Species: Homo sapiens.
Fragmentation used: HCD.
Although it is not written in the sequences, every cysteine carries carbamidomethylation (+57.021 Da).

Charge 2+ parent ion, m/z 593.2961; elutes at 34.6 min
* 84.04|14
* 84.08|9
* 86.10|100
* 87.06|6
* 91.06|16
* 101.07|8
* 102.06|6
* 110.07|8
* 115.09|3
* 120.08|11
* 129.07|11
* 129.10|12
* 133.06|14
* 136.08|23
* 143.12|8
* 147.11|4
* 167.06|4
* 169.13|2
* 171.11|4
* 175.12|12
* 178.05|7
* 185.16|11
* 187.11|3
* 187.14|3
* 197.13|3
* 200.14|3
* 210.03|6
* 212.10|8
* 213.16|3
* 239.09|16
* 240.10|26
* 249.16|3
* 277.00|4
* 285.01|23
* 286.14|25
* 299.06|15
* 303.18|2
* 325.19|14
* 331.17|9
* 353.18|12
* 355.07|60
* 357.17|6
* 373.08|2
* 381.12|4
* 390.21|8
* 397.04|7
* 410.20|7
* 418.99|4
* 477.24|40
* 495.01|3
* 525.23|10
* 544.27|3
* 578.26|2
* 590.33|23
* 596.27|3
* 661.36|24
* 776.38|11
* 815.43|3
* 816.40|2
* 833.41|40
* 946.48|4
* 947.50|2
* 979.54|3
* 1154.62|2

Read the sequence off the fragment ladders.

Precursor m/z = 593.2961, charge = 2+, neutral mass = 1184.578 Da.

y fragments, read from the C-terminus, starting with one water and one proton (19.018):
y1 175.12: +156.10 = R
y2 303.18: +128.06 = Q
y3 390.21: +87.03 = S
y4 477.24: +87.03 = S
y5 590.33: +113.09 = L/I
y6 661.36: +71.03 = A
y7 776.38: +115.02 = D
y8 833.41: +57.03 = G
Between the last y ion and the whole peptide (MH+): 352.17 = an unread stretch

b ions: N-terminus first, starting mass one proton (1.007):
b(n) 240.10: +239.09 = an unread stretch
b(n) 353.18: +113.08 = L/I
b(n) 410.20: +57.02 = G
b(n) 525.23: +115.03 = D
b(n) 596.27: +71.04 = A

So far the sequence reads [239.09 Da]LGDALSSQR, with masses in place of the unread parts. Mass does not tell L from I, so L stands for either.

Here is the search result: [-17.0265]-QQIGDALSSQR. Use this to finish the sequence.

Gap 239.09 -> [-17.0265]-QQ (239.091)
Peptide mass: 1184.579 Da (calculated).

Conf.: confident, 99%
Explained peaks:
86.10,imm(L/I)
833.41,y8
477.24,y4
240.10,b2
286.14,internal-IGD
661.36,y6
590.33,y5
84.04,a1
325.19,a3
353.18,b3
175.12,y1
776.38,y7
525.23,b5
390.21,y3
101.07,imm(Q)
143.12,internal-IG-28
212.10,a2
410.20,b4
357.17,internal-IGDA
171.11,internal-IG
596.27,b6
578.26,b6-18
303.18,y2